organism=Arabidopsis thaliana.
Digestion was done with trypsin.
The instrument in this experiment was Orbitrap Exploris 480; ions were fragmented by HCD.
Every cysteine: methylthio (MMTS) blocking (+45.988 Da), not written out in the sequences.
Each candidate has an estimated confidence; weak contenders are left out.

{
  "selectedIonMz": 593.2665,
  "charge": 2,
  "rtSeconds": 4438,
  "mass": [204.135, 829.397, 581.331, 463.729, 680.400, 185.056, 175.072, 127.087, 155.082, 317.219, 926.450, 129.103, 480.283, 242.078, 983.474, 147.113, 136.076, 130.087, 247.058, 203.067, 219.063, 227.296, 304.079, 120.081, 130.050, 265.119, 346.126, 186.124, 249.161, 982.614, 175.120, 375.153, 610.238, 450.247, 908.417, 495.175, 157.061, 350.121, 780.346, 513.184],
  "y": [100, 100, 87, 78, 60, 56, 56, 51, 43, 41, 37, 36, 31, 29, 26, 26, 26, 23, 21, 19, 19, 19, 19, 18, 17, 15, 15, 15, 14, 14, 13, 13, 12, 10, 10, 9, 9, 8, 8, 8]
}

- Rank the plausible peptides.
  1) DSGPCVTYIGK: confident

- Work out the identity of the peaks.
  127.087 int GP-CO, 129.103 y1-H2O, 130.087 y1-NH3, 136.076 imm Y, 147.113 y1, 155.082 int GP, 175.072 a2, 185.056 b2-H2O, 186.124 y2-H2O, 203.067 b2, 204.135 y2, 219.063 int PC-CO, 242.078 b3-H2O, 247.058 int PC, 265.119 int TY, 304.079 int GPC, 317.219 y3, 346.126 int PCV, 350.121 int CVT, 463.729 y8++, 480.283 y4, 513.184 int CVTY, 581.331 y5, 610.238 int PCVTY, 680.400 y6, 829.397 y7, 926.450 y8, 983.474 y9

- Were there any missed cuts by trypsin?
  No missed cleavages.

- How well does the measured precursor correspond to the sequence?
  The error is -1.8 ppm relative to the theoretical m/z of 593.2676.